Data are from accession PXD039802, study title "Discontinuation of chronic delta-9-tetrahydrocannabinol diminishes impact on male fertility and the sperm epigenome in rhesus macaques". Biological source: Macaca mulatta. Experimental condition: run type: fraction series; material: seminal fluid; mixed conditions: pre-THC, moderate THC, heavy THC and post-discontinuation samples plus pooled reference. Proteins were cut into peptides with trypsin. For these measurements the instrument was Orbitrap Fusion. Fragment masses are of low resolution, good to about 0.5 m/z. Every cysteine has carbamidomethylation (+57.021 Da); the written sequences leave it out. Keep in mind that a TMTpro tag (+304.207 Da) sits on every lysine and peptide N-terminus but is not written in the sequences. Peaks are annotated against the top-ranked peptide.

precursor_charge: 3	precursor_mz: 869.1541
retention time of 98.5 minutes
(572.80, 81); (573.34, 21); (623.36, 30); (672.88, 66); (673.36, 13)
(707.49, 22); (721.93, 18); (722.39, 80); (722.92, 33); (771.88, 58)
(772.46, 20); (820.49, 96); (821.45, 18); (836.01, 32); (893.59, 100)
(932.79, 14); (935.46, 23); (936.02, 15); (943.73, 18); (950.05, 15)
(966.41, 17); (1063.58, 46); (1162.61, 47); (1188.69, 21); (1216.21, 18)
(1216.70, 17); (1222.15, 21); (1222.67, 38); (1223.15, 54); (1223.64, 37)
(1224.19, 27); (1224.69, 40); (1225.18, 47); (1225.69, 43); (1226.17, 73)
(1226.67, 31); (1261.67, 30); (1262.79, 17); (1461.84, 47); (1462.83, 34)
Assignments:
623.36,b5(2+)
672.88,b6(2+)
707.49,y6
771.88,b8(2+)
820.49,y7
821.45,y7 M+1
836.01,b9(2+)
893.59,b10(2+)
935.46,y8
950.05,b11(2+)
1063.58,y9
1162.61,y10
1216.21,b16(2+)
1261.67,y11
1262.79,y11 M+1
1461.84,y13
1462.83,y13 M+1
Top candidate: YEKDTVVVQDLGNIFTR (prob. 99%)
Modified residues: only the fixed ones; Chemical formula: C105[13C]14H191N25[15N]4O35; Matched intensity: 47%; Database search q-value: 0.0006; Precursor neutral mass: 2604.440 Da; Residues the ladder does not order: Y1-D4, G12-T16